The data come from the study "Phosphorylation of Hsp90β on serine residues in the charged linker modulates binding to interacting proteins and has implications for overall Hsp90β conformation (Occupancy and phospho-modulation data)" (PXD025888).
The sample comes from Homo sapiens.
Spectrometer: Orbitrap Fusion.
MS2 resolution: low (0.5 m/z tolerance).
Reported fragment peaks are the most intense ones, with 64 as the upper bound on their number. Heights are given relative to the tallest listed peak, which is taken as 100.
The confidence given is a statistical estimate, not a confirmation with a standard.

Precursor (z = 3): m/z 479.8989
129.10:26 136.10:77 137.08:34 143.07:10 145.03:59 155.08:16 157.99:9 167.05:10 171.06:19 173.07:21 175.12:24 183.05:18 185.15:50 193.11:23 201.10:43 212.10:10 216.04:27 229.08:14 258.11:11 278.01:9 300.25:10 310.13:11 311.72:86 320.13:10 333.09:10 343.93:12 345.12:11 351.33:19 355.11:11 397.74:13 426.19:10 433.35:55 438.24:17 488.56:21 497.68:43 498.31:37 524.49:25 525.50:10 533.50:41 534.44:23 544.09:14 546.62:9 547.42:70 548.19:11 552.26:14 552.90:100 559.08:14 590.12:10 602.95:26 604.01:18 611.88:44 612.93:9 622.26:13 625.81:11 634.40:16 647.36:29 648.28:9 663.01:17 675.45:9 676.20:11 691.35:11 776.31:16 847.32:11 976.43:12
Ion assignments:
185.15 → y1
622.26 → y5
311.72 → y5 2+
397.74 → y7 2+
433.35 → y8 2+
497.68 → y9 2+
547.42 → y10 2+
611.88 → y11 2+
647.36 → y12 2+
676.20 → y13 2+
145.03 → b2
216.04 → b3
351.33 → y2 or b8 2+
426.19 → b5-H2O or y12-H2O 3+
Proposed sequence: SGAEVEAGDAAER[Label:13C(6)15N(4)]R[Label:13C(6)15N(4)] - 99%
Mods: a heavy SILAC label on R13 and a heavy SILAC label on R14 | Calculated monoisotopic mass: 1436.6759 Da | Matched intensity: 36% | Bond coverage: 9 of 13 | Taxon: Homo sapiens | Order not shown by the fragments: G8-D9, A10-R13